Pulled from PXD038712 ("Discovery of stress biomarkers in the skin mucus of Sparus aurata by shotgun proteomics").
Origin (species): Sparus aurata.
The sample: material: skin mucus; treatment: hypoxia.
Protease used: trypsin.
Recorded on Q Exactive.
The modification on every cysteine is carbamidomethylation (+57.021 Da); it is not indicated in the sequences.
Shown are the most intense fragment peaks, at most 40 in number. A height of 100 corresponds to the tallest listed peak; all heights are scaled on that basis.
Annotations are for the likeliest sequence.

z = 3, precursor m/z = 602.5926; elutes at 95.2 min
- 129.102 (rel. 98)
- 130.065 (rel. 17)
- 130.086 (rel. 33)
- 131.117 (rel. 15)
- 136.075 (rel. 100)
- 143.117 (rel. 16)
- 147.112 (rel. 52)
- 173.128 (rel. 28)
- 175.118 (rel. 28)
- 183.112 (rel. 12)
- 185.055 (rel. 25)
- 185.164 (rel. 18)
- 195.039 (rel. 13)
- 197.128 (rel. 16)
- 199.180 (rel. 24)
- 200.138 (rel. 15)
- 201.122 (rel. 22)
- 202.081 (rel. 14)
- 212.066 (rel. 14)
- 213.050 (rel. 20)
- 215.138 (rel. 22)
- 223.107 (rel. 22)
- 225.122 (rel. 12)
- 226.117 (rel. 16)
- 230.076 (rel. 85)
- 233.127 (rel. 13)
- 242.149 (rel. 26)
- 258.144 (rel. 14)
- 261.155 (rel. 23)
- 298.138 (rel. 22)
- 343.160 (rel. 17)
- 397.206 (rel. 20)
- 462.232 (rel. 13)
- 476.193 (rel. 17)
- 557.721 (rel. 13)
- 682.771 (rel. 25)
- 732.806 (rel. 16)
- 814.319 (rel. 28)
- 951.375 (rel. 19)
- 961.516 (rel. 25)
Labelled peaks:
mz,ion
129.102,y1-H2O
130.086,y1-NH3
136.075,imm(Y)
147.112,y1
202.081,a2
212.066,b2-H2O
213.050,b2-NH3
230.076,b2
261.155,y2
343.160,b3
476.193,y7++
557.721,y8++
682.771,y10++
814.319,y6
951.375,y7
Proposed sequence: DNLVSYYHFDCMNK
Confidence: 0.99
Modifications: only the fixed ones
Molecular formula: C79H112N20O25S2
Monoisotopic mass: 1804.7549 Da
Precursor mass error: +0.6 ppm
Bond coverage: 8 of 13
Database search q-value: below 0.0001
From protein: Sulfotransferase (SULT1C4, A0A671YMK0)
Protein positions: 148-161
Residues the ladder does not order: D1-N2, S5-Y6, F9-M12